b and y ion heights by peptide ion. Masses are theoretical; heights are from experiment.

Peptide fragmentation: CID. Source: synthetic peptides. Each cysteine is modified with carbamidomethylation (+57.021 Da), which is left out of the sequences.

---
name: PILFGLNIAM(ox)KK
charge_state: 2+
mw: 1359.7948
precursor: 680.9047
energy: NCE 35
masses: [575.836, 1037.581, 890.513, 1150.665, 324.228, 720.407, 1086.602, 211.144, 833.491, 493.280, 641.402, 471.297, 632.378, 868.529, 519.294, 606.364, 1214.697, 422.243, 528.318, 755.445, 939.566, 275.208, 445.760, 607.852]
heights: [100.0, 67.6, 64.7, 44.1, 29.4, 23.5, 20.6, 17.7, 17.7, 14.7, 14.7, 11.8, 11.8, 11.8, 8.8, 8.8, 8.8, 5.9, 5.9, 5.9, 5.9, 2.9, 2.9, 2.9]
ann: ["y10^2", "y9", "y8", "y10", "b3", "y6", "b10", "b2", "y7", "y4", "b6", "b4", "y11^2", "b8", "y9^2", "y5", "b11", "y3", "b5", "b7", "b9", "y2", "y8^2", "b11^2"]

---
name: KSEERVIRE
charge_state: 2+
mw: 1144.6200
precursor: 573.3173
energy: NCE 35
masses: [509.270, 499.791, 401.233, 336.711, 516.314, 672.415, 465.754, 630.321, 801.458, 474.219, 304.162, 345.177, 417.246, 842.473]
heights: [100.0, 47.0, 25.0, 13.0, 6.0, 6.0, 4.0, 4.0, 4.0, 3.0, 2.0, 2.0, 2.0, 2.0]
ann: ["y8^2", "b8^2", "y6^2", "y5^2", "y4", "y5", "y7^2", "b5", "y6", "b4", "y2", "b3", "y3", "b7"]

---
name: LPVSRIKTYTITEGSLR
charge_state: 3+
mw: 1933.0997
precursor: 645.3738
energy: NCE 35
masses: [751.932, 662.347, 862.489, 561.299, 580.345, 775.431, 911.015, 432.257, 876.479, 794.525, 812.954, 553.346, 687.411, 397.766, 529.821, 448.290, 636.887, 1039.542, 666.430, 880.501, 1140.589, 570.798, 634.846, 691.388, 769.438, 780.443, 823.959, 895.572, 211.144, 310.213, 1058.636]
heights: [100.0, 32.0, 21.0, 16.0, 15.0, 15.0, 15.0, 13.0, 12.0, 10.0, 9.0, 6.0, 6.0, 5.0, 5.0, 4.0, 4.0, 4.0, 3.0, 3.0, 3.0, 2.0, 2.0, 2.0, 2.0, 2.0, 2.0, 2.0, 1.0, 1.0, 1.0]
ann: ["b13^2", "y6", "y15^2", "y5", "b10^2", "y7", "y16^2", "y4", "y8", "b7", "y14^2", "b5", "b12^2", "b7^2", "b9^2", "b8^2", "b11^2", "y9", "b6", "b16^2", "y10", "y10^2", "y11^2", "y12^2", "y13^2", "b14^2", "b15^2", "b8", "b2", "b3", "b9"]